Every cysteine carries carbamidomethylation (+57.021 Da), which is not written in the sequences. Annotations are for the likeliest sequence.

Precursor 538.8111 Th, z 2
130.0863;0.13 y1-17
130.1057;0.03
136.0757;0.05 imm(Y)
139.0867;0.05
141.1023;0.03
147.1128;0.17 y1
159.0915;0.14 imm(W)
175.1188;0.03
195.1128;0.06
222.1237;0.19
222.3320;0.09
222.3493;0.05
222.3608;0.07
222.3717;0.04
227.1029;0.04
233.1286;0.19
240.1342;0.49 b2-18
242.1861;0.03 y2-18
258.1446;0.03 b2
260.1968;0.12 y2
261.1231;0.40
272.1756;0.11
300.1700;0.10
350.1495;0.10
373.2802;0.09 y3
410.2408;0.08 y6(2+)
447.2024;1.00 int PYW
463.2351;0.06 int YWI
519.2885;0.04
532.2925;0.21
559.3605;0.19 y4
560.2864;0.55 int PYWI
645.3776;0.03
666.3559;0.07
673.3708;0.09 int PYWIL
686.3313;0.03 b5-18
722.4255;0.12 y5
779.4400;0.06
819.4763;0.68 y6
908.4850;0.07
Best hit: EKPYWILK
Reliability: about even
Other possibilities: EKPYWIIK [about even]

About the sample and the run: The sample analysed here came from Cajanus cajan. Conditions of this sample: material: leaf. The protease used was trypsin. Recorded on Q Exactive HF.